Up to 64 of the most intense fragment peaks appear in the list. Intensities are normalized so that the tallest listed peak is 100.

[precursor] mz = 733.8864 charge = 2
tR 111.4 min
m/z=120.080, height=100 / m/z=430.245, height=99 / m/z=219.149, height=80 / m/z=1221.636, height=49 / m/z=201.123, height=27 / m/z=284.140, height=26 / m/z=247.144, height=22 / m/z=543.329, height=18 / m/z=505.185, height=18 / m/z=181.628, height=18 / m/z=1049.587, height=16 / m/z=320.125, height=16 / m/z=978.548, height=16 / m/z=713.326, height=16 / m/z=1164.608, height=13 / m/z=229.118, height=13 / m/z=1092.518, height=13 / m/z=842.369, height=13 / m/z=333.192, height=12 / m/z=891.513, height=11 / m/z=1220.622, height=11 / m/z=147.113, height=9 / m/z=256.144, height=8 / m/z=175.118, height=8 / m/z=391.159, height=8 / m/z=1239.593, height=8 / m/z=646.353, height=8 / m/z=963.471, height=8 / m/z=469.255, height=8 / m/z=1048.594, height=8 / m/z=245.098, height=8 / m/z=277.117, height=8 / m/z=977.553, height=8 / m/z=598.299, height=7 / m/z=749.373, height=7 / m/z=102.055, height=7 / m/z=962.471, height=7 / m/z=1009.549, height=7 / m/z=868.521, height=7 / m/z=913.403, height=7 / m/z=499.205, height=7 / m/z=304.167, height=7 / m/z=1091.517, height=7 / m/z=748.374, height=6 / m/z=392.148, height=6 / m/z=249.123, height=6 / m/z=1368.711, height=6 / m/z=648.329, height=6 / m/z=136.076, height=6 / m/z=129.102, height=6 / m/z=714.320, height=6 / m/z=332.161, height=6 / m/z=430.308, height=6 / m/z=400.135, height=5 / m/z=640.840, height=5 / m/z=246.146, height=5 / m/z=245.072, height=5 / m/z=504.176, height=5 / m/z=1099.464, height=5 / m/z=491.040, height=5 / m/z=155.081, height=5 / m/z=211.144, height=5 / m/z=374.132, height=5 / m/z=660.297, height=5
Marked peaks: y1 +K at 147.113 | y2 +W at 333.192 | y3 +P at 430.245 | y4 +L at 543.329 | y8 at 977.553 | y9 +A at 1048.594 | y11 +GD at 1220.622 | b2 +VF at 247.144 | b3 +G at 304.167 | y1-H2O at 129.102 | a2 at 219.149 | internal LP at 211.144 | internal PW-CO at 256.144 | internal PW at 284.140 | internal FGD at 320.125 | internal FGDA at 391.159 | imm. F at 120.080
Peptide candidates: {"VFGDASSFLLPWK": "near certain, 99%"}
Modifications: none
Calculated mass: 1465.7606 Da
Mass error: -1.6 ppm
Bonds covered: 8 of 12
Measured neutral mass: 1465.758 Da
Termini: one end was not made by the enzyme

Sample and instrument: The sample was taken from Arabidopsis thaliana. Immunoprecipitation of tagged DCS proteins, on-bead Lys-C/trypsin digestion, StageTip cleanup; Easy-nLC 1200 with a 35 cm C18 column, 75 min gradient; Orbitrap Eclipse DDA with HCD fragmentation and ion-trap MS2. The sample: genotype: DCS2 overexpression (YFP tag); treatment: immunoprecipitation bait DCS2 (YFP tag). Proteins were cut into peptides with trypsin. The fragments were produced by HCD.